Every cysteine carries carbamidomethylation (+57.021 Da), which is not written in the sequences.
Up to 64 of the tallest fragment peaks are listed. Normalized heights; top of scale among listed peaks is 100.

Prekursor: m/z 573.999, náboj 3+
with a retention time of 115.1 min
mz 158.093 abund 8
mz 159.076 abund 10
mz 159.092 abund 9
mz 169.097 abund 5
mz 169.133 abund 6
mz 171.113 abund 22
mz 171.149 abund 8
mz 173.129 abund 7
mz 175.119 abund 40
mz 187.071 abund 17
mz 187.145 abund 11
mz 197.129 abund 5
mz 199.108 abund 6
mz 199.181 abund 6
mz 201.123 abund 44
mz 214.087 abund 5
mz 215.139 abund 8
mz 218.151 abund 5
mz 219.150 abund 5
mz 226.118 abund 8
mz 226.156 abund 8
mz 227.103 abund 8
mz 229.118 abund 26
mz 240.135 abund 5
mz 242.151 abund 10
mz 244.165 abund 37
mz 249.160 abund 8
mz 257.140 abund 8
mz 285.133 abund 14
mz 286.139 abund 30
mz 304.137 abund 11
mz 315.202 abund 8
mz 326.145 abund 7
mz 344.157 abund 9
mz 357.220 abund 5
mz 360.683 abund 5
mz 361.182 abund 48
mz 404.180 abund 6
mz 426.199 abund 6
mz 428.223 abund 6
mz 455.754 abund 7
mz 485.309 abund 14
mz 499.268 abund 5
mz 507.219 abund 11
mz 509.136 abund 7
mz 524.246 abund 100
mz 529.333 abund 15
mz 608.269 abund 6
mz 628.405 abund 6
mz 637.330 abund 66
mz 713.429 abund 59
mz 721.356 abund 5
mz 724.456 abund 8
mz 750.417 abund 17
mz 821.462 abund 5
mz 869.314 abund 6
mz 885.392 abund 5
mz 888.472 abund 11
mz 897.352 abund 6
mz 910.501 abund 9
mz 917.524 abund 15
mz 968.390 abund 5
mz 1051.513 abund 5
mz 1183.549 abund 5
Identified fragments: y(2) +AK (218.151), y(5) +PAV (485.309), y(9) (910.501), y(9)++ (455.754), y(2)-NH3 (201.123), a(2) (171.149), immonium W (159.092)
What it could be: {"VVAGWLALPEAQPAVAK": 0.60}
Probable second peptide in the scan: AVAFM[+15.9949]MDDALLYGER (3+, m/z 573.27): b(2) (171.113), y(1) (175.119), b(3) (242.151), y(3) (361.182), y(4) (524.246), y(5) (637.330), y(6) (750.417), b(8) (897.352), b(9) (968.390)

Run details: organism=Cupriavidus metallidurans CH34. Proteins were subjected to digestion with trypsin. Mass spectrometer: Orbitrap Exploris 480. Fragmentation method: HCD.